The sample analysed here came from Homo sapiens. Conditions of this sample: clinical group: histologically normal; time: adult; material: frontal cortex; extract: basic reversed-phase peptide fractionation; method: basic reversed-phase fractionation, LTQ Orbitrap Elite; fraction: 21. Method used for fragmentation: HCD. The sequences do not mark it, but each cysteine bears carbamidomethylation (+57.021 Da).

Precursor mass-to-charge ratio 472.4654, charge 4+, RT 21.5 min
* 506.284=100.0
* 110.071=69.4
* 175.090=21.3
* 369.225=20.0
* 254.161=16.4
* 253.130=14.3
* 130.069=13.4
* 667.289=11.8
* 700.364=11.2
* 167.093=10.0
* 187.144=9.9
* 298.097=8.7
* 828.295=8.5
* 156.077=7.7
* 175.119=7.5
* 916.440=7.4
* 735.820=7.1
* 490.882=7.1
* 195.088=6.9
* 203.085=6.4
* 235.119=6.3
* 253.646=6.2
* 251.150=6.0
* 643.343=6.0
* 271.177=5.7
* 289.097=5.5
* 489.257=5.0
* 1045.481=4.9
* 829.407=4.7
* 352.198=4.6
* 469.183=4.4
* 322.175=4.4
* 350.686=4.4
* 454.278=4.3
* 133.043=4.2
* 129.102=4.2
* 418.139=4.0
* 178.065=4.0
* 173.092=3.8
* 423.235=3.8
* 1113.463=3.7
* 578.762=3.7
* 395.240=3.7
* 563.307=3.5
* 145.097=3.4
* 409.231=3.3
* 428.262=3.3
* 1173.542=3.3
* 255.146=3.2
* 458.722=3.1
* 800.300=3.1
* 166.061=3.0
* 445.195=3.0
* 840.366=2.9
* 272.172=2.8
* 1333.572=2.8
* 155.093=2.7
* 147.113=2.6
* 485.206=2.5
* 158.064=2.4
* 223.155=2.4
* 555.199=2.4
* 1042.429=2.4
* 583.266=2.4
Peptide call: MATLHCQESEGHPRPH
Probability correct: 0.99
Alternatives: none
Precursor error: +0.7 ppm; Matched intensity: 76%; Bonds covered: 13 of 15; Protein match: Junctional adhesion molecule C (JAM3, Q9BX67); Protein positions: 155-170; Taxon: Homo sapiens; Measured neutral mass: 1885.832 Da; Order not fixed by the main ion series: M1-A2, T3-L4
Peak assignments: 110.071 is H immonium | 133.043 is C(cam) immonium | 145.097 is internal AT-CO | 156.077 is y1 | 167.093 is internal GH-CO | 173.092 is internal AT | 175.090 is a2 | 195.088 is internal GH | 203.085 is b2 | 223.155 is internal LH-CO | 235.119 is y2-H2O | 251.150 is internal LH | 253.130 is y2 | 253.646 is y4^2 | 254.161 is internal PR | 289.097 is internal CQ | 298.097 is internal HC | 322.175 is y5^2 | 350.686 is y6^2 | 352.198 is internal TLH | 409.231 is y3 | 418.139 is internal CQE | 423.235 is internal ATLH | 445.195 is y11^3 | 458.722 is y8^2 | 489.257 is y4-NH3 | 490.882 is y12^3 | 506.284 is y4 | 555.199 is internal HCQE | 578.762 is y10-NH3^2 | 643.343 is y5 | 667.289 is y11^2 | 700.364 is y6 | 735.820 is y12^2 | 829.407 is y7 | 916.440 is y8 | 1045.481 is y9 | 1173.542 is y10 | 1333.572 is y11